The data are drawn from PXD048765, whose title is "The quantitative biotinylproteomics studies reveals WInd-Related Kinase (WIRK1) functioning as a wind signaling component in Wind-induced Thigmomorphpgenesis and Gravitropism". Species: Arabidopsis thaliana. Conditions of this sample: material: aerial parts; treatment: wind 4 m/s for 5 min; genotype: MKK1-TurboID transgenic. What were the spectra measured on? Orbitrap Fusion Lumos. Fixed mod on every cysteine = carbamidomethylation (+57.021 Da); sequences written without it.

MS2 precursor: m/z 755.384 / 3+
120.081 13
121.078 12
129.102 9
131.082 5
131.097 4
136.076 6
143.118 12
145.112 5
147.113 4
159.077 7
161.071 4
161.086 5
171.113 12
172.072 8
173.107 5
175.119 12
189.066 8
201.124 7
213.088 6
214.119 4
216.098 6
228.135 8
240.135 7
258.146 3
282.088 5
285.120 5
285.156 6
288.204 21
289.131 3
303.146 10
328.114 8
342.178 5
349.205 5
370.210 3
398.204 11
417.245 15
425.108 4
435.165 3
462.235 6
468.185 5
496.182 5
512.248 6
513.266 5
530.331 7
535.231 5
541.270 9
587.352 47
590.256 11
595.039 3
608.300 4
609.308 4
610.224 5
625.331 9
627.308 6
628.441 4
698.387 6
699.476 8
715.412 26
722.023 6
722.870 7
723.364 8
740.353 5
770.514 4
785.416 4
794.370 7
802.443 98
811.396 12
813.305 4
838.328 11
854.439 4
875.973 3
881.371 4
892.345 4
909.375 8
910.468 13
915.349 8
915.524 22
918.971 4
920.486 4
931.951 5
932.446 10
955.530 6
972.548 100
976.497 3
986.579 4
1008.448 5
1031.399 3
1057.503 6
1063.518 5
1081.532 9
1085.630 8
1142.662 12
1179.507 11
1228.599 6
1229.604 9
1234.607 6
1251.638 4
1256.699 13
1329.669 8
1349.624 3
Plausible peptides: {"SAS[Phospho]GLNLDAVNGLGLSQGLELR": "75%", "S[Phospho]ASGLNLDAVNGLGLSQGLELR": "20%"}
Positional isomers that this scan does not fully resolve.
Annotation, assuming the first:
ion	m/z
a2	131.08
internal-GL-CO	143.12
b2	159.08
internal-GL	171.11
internal-NG	172.07
y1	175.12
internal-LS	201.12
internal-VN	214.12
internal-SQ	216.10
internal-LN	228.14
internal-GLS-H2O	240.14
internal-GLS	258.15
b4-H3PO4	285.12
internal-GLN	285.16
y2	288.20
internal-AVNG	342.18
y6-H2O++	349.21
b5-H3PO4	398.20
y3	417.25
a5	468.19
b5	496.18
b6-H3PO4	512.25
y4	530.33
y5	587.35
b6	610.22
b7-H3PO4	625.33
y6-NH3	698.39
y6	715.41
b8-H3PO4	740.35
y7-NH3	785.42
y7	802.44
b9-H3PO4	811.40
b8	838.33
y17-H2O++	875.97
a9	881.37
b9-NH3	892.35
b9	909.38
b10-H3PO4	910.47
y8	915.52
y9-NH3	955.53
y9	972.55
b10	1008.45
b12-H3PO4	1081.53
y10	1085.63
y11	1142.66
b12	1179.51
b14-H3PO4	1251.64
y12	1256.70
b14	1349.62